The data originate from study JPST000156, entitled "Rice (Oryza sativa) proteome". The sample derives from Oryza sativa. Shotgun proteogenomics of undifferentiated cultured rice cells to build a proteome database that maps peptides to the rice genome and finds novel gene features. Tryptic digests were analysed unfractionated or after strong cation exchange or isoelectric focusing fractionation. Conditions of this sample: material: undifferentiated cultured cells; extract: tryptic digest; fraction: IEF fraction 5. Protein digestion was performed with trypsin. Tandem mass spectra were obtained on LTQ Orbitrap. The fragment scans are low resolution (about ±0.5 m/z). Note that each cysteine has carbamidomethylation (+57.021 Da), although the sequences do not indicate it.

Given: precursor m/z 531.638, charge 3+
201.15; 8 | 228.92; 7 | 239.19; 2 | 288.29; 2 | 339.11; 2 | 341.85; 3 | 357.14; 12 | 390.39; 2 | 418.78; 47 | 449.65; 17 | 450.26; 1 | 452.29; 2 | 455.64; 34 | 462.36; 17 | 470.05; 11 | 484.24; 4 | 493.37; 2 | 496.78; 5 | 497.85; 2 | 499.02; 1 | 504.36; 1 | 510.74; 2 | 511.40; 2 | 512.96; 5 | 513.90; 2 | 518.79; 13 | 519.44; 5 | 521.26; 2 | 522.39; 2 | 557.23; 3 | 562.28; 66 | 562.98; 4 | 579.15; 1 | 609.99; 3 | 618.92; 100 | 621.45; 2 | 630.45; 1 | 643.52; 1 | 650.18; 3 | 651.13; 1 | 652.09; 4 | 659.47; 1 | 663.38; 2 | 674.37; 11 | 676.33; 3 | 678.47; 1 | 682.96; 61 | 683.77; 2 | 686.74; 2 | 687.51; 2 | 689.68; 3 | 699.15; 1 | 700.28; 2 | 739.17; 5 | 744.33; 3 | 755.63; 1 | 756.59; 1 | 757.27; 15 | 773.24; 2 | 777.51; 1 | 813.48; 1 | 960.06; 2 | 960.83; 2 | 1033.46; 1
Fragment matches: y8(2+) = 418.78, y9(2+) +S = 462.36, y10(2+) +L = 518.79, y11(2+) +S = 562.28, y12(2+) +I = 618.92, y13(2+) +Q = 682.96, y13(3+) = 455.64, b2 +DL = 228.92, b3 +Q = 357.14, b4 +I = 470.05, b5 +S = 557.23, b7 +LS = 757.27, y13-18(3+) = 449.65, b3-18 = 339.11, a2 = 201.15, y13-17(2+) or y13-18(2+) = 674.37
Proposed peptides:
1) DLQISLSGPHSILGR [0.99]
Modifications: none; Monoisotopic mass: 1591.8682 Da; Share of listed intensity explained: 79%; Backbone bonds with an ion: 6 of 14; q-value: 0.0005; Neutral mass: 1591.892 Da